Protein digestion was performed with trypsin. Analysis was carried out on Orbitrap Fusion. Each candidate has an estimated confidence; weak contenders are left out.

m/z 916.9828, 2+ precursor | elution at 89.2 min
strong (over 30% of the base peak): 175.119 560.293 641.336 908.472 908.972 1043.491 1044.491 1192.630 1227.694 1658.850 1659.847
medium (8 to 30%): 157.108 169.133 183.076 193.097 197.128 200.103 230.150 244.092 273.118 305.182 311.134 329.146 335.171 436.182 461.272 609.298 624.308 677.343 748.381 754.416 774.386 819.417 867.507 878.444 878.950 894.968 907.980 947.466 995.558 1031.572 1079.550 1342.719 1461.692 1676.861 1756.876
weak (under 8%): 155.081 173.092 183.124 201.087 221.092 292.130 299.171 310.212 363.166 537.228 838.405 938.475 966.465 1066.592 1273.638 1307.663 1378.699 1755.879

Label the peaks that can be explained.
157.11 -> y1-H2O, 175.12 -> y1, 273.12 -> y2-NH3, 299.17 -> AGAV internal, 436.18 -> y3-NH3, 537.23 -> y4-NH3, 624.31 -> b7-NH3, 641.34 -> b7, 754.42 -> b8, 838.41 -> y8, 867.51 -> b9, 907.98 -> precursor-H2O²⁺, 908.47 -> precursor-NH3²⁺, 908.97 -> precursor-NH3²⁺ 13C, 966.47 -> y9, 995.56 -> b10, 1066.59 -> b11, 1079.55 -> y10, 1192.63 -> y11, 1307.66 -> y12, 1378.70 -> y13, 1658.85 -> b17, 1659.85 -> y17-NH3, 1676.86 -> y17

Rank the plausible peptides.
1. RAGAVADILQAGGVTYDR [0.99]
Probable second peptide in the scan: AAGYQDPVLVAATDGVGTK [z=2] - 200.10 -> b3, 305.18 -> y3, 363.17 -> b4, 461.27 -> y5, 677.34 -> y7, 748.38 -> y8, 819.42 -> y9, 1031.57 -> y11, 1227.69 -> y13, 1342.72 -> y14